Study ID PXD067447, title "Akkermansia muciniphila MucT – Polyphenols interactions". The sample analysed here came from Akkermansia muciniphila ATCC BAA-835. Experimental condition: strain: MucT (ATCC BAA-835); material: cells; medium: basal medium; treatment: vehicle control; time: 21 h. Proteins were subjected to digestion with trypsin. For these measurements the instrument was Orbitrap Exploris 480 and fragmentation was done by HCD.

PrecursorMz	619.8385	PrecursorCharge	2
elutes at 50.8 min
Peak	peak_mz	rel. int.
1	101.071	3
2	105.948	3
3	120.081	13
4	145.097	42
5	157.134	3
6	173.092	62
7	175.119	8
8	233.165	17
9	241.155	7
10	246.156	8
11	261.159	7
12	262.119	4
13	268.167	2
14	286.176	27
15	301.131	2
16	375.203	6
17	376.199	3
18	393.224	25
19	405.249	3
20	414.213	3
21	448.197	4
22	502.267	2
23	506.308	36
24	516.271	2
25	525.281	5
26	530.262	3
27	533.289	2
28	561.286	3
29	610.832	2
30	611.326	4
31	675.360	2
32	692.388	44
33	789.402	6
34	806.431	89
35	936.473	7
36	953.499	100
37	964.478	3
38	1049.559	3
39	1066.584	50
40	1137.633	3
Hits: {"TALFNWLFAR": "confident"}
Modified residues: none
Bonds covered: 8 of 9
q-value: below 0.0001
From protein: Glutamate--tRNA ligase (gltX, B2UN91)
Residues: 23-32
Taxon: Akkermansia muciniphila
Measured neutral mass: 1237.662 Da
Stretches of unproven order: T1-A2
Explained peaks:
120.081 → immonium F
145.097 → a2
173.092 → b2
175.119 → y1
233.165 → internal LF-CO
246.156 → y2
261.159 → internal LF
262.119 → internal FN
268.167 → b3-H2O
286.176 → b3
301.131 → internal NW
375.203 → internal LFN
376.199 → y3-NH3
393.224 → y3
414.213 → internal NWL
448.197 → internal FNW
506.308 → y4
525.281 → y8-NH3 2+
530.262 → b5-NH3
561.286 → internal LFNW
610.832 → prec-H2O 2+
611.326 → prec-NH3 2+
675.360 → y5-NH3
692.388 → y5
789.402 → y6-NH3
806.431 → y6
936.473 → y7-NH3
953.499 → y7
1049.559 → y8-NH3
1066.584 → y8